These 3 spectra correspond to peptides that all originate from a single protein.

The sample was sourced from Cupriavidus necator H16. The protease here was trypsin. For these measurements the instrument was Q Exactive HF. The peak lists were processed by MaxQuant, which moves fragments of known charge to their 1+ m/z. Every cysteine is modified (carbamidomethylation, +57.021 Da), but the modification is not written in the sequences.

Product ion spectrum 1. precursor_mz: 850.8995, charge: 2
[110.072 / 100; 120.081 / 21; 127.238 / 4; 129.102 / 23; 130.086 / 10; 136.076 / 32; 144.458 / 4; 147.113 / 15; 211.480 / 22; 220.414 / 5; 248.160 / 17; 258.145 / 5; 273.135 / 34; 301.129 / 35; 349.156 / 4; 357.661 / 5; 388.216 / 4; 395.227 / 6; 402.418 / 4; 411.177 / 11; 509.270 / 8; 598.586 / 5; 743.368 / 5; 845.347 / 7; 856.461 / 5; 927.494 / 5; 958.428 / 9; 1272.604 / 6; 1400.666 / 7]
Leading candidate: HYQTDEALYANFTK (prob. 99%)
Peak annotations:
imm. H	110.072
b2	301.129
a2	273.135
imm. Y	136.076
y1-H2O	129.102
imm. F	120.081
y2	248.160
y1	147.113
b3-H2O	411.177
y1-NH3	130.086
b8	958.428
y4	509.270
b7	845.347
y12	1400.666
y3	395.227
y11	1272.604
y7	856.461
y8	927.494
y6	743.368

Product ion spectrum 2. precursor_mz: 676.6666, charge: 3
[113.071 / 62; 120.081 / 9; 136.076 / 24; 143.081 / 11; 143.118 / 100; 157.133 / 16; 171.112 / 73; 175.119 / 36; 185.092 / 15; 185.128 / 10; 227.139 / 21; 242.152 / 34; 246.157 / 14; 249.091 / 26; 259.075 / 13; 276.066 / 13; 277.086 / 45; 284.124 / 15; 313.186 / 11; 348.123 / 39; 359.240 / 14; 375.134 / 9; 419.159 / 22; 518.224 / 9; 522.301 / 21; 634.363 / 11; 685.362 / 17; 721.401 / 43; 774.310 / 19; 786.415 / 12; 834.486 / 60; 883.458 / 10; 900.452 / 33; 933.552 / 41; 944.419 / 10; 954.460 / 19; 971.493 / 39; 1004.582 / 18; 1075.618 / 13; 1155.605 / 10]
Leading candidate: AVAAGECDVAIANTYYIAR (prob. 99%)
Peak annotations:
a2	143.118
b2	171.112
y8	971.493
y1	175.119
b3	242.152
y7	900.452
imm. Y	136.076
y4	522.301
y8-NH3	954.460
b8	774.310
y5	685.362
int. AI-CO	157.133
y3	359.240
y2	246.157
int. CD	276.066
y6	786.415
int. AA	143.081
b4	313.186
y10	1155.605
int. AI	185.128
b10	944.419
int. CDV	375.134

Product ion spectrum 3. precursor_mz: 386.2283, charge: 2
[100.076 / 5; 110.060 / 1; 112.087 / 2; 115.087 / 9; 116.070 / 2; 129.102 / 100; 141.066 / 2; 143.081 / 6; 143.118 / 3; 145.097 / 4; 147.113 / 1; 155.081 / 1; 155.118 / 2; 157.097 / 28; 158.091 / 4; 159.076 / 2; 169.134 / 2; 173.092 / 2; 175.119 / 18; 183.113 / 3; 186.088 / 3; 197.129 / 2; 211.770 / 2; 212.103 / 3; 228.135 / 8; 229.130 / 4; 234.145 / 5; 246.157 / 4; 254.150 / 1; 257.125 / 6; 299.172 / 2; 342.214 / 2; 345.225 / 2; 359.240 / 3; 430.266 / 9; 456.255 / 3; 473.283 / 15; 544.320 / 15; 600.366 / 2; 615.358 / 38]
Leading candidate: GVAANLAR (prob. 99%)
Peak annotations:
a2	129.102
y6	615.358
b2	157.097
y1	175.119
y5	544.320
y4	473.283
int. AA-CO	115.087
b3	228.135
int. AA	143.081
int. AAN	257.125
y2	246.157
y2-NH3	229.130
y1-NH3	158.091
y3	359.240
y4-NH3	456.255
int. AN	186.088
y3-NH3	342.214
b4	299.172
imm. R-NH3	112.087

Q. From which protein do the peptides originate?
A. ABC-type transporter, periplasmic component: FeTfamily (H16_A0759, Q0KDL4).

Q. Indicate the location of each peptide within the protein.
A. HYQTDEALYANFTK (38-51), GVAANLAR (192-199), AVAAGECDVAIANTYYIAR (211-229).

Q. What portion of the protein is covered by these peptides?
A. Covered residues: 41/345 (12%).